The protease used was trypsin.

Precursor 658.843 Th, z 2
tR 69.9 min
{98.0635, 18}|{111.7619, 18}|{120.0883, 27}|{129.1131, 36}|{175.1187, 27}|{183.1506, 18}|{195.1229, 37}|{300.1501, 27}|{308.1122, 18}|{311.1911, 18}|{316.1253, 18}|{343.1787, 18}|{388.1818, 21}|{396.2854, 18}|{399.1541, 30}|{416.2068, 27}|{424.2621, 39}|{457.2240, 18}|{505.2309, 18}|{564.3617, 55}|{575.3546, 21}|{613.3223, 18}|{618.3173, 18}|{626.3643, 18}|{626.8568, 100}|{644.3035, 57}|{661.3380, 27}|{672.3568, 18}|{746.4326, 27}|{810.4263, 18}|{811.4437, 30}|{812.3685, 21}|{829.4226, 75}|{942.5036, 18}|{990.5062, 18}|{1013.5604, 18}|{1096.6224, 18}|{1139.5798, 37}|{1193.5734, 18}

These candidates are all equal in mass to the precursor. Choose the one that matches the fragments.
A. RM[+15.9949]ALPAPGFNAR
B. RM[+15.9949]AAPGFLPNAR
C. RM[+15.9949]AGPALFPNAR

A, peptide RM[+15.9949]ALPAPGFNAR.

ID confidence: secure
Fragment matches: 129.1131: a1, 175.1187: y1, 343.1787: y3-NH3, 424.2621: b4-CH4SO, 644.3035: y6-NH3, 661.3380: y6, 746.4326: b8-CH4SO, 810.4263: b8, 829.4226: y8, 942.5036: y9, 1013.5604: y10